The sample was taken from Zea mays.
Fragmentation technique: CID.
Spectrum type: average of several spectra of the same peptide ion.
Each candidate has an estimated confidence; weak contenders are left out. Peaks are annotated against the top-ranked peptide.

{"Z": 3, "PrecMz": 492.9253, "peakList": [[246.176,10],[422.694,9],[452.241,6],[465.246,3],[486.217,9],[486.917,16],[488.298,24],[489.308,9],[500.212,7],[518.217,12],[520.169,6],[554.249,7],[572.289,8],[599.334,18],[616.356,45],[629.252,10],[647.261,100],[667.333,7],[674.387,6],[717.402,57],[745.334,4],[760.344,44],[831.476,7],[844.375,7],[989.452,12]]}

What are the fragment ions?
y_2 (246.176); b_8-H2O^2+ (486.217); parent-H2O^3+ (486.917); y_4 (488.298); y_4 iso1 (489.308); b_4-H2O (500.212); b_4 (518.217); y_5-NH3 (599.334); y_5 (616.356); b_5-H2O (629.252); b_5 (647.261); y_6 (717.402); b_6 (760.344); b_8 (989.452)

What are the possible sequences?
KMEEELTQLEVK (almost certain)

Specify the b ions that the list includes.
b4, b5, b6 and b8.

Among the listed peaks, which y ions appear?
y2, y4, y5 and y6.

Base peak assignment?
The signal at m/z 647.261 corresponds to b_5, namely the first 5 residues (KMEEE), charge 1+.

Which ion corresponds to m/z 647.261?
The annotation at m/z 647.261 is b_5, which stands for the first 5 residues (KMEEE), charge 1+.